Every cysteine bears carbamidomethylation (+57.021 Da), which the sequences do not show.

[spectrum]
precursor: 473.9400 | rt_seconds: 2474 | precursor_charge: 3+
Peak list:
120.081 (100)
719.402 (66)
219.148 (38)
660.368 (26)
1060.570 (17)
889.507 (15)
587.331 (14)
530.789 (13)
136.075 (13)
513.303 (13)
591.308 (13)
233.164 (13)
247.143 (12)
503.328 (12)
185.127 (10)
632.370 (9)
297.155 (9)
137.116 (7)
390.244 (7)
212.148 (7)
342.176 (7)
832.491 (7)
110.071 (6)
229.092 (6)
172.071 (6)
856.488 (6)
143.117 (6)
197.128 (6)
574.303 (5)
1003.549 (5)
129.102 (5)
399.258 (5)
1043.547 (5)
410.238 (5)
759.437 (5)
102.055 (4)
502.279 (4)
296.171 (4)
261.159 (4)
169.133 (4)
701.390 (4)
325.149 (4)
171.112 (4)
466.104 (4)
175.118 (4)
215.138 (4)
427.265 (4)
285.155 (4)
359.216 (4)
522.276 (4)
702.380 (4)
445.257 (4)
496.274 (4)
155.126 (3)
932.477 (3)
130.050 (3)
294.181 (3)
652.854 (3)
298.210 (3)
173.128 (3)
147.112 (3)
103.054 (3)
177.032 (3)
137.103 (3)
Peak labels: 102.055: immonium E, 120.081: immonium F, 129.102: y1-H2O, 143.117: internal LG-CO, 147.112: y1, 171.112: internal LG, 172.071: internal GN, 219.148: a2, 229.092: internal GNG, 233.164: internal FL-CO, 247.143: b2, 261.159: internal FL, 285.155: internal LGN, 342.176: internal LGNG, 390.244: y3, 445.257: y8^2+, 502.279: y9^2+, 503.328: y4, 522.276: y10-NH3^2+, 530.789: y10^2+, 587.331: y11^2+, 632.370: y5, 701.390: b7, 702.380: y6-NH3, 719.402: y6, 832.491: y7, 889.507: y8, 1003.549: y9, 1043.547: y10-NH3, 1060.570: y10
Suggested sequence: VFLGNGISELSRK
Reliability: very likely
Close rivals: -
Modifications: none | Molecular formula: C63H106N18O19 | Monoisotopic mass: 1418.7882 Da

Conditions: Sample from Homo sapiens. Sample conditions: strain: HEK293; material: cells; extract: total proteome; method: SILAC labelling; fraction: 09. The proteins underwent trypsin digestion. Method used for fragmentation: HCD.